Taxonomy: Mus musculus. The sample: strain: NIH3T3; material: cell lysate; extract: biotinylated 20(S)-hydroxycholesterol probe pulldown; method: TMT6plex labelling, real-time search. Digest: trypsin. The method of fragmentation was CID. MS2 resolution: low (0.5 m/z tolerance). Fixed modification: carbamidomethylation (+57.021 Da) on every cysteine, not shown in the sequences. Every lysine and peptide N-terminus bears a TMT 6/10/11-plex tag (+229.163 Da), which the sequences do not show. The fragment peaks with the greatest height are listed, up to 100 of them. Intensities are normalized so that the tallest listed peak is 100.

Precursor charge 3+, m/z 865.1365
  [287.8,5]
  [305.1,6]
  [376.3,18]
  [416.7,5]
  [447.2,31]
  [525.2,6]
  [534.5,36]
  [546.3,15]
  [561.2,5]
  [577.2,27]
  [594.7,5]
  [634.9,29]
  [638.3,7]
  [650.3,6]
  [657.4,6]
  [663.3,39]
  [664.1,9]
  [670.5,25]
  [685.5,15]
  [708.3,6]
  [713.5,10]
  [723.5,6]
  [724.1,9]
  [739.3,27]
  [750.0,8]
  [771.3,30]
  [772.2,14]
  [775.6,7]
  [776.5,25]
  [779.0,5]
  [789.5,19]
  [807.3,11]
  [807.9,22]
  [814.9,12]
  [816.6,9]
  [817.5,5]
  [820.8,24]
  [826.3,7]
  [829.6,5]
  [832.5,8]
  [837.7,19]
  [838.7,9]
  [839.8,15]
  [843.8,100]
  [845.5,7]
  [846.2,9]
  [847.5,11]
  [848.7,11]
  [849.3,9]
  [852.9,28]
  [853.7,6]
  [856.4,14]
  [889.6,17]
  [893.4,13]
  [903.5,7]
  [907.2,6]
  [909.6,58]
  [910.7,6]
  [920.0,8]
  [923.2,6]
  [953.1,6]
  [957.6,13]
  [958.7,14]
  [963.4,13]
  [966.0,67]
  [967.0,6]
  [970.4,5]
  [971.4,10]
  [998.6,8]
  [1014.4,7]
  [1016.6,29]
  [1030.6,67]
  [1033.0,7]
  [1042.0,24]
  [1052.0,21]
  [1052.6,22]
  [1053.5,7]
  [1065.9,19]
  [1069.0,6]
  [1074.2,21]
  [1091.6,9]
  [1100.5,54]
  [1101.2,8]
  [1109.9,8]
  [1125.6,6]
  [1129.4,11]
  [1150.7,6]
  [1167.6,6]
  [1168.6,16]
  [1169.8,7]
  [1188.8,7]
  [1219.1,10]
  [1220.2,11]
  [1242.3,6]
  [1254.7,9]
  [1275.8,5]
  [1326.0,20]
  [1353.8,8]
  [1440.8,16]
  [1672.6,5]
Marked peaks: 376.3 [y1+ +K], 447.2 [y2+ +A], 534.5 [y3+ +S], 776.5 [y5+ +LE], 889.6 [y6+ +L], 1052.6 [y7+ +Y], 1167.6 [y8+ +D], 1254.7 [y9+ +S], 1440.8 [y11+ +DA], 789.5 [y12++ +H], 846.2 [y13++ +L], 685.5 [b5+], 832.5 [b6+ +M[+15.9949]], 903.5 [b7+ +A], 1016.6 [b8+ +L], 577.2 [b9++ +H], 634.9 [b10++ +D], 670.5 [b11++ +A], 771.3 [b13++ +SD], 852.9 [b14++ +Y], 909.6 [b15++ +L], 966.0 [b16++ +L], 1030.6 [b17++ +E], 1074.2 [b18++ +S], 998.6 [b8-H2O+], 843.8 [b14-H2O++], 1100.5 [b19-H2O++], 1125.6 [a9+], 663.3 [y4+ or y10++], 1053.5 [y7+ 13C]
Assignment: AGTLIM[+15.9949]ALHDASDYLLESAK
Confidence in the match: firm
Chemical formula: C109[13C]8H191N25[15N]2O36S
Theoretical neutral mass: 2592.3875 Da
Mass error: +0.1 ppm
Explained intensity: 55%
Cleavages seen: 15 of 19
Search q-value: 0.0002
Protein match: Ceramide synthase 2 (Cers2, Q924Z4)